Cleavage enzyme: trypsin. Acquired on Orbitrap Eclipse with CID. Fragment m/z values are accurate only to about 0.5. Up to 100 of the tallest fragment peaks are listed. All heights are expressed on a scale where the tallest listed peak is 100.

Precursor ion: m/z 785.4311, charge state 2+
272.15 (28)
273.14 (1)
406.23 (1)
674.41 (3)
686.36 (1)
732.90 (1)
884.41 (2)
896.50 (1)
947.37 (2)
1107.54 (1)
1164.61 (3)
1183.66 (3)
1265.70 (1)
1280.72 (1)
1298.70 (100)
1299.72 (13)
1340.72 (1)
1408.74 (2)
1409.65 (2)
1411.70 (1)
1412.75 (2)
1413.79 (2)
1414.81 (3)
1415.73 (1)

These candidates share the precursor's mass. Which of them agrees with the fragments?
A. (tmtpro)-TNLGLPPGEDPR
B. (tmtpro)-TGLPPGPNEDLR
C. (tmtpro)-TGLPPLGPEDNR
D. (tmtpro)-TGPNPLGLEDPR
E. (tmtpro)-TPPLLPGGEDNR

D. A count of matched b and y ions gives 5 for A, 3 for B, 3 for C, 10 for D and 2 for E.

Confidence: 99%
Labelled peaks:
mz,ion
272.15,y2
406.23,b1
674.41,b4
884.41,b6
1164.61,y11
1183.66,b9
1280.72,b10-H2O
1298.70,b10
1299.72,b10 isotope